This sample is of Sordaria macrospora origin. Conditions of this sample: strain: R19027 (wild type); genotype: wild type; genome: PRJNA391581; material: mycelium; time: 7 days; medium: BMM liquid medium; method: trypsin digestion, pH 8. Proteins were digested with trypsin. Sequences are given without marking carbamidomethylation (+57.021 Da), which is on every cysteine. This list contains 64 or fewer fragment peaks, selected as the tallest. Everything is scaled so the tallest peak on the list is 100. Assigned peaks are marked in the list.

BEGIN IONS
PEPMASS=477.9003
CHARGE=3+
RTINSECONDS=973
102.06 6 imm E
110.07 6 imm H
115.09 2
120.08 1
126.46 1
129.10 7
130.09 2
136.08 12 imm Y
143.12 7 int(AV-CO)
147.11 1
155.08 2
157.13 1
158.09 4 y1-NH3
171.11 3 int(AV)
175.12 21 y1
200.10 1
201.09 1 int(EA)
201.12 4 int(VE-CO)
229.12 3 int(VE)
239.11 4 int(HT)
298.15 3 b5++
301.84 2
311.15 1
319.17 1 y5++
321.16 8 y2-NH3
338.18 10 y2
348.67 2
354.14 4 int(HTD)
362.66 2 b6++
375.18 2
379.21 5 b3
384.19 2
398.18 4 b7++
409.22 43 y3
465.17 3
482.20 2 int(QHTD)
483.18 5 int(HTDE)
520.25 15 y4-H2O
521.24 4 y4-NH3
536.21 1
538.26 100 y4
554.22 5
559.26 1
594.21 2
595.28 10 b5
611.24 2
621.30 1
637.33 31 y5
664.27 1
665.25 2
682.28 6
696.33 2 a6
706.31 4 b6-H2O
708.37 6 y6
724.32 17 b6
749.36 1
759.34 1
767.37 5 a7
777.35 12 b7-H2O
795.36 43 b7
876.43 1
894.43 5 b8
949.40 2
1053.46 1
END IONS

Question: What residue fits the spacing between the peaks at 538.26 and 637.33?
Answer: Delta = 99.07; match: valine (V) (residue mass 99.07).

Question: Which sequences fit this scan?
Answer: LQHTDEAVEAYR (0.99)

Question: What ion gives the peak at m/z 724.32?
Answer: That's b6 at m/z 724.32, in other words the first 6 residues (LQHTDE), charge 1+.

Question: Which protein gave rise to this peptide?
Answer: Uncharacterized protein (SMACR_01089, A0A8S8ZFK4), residues 562 to 573.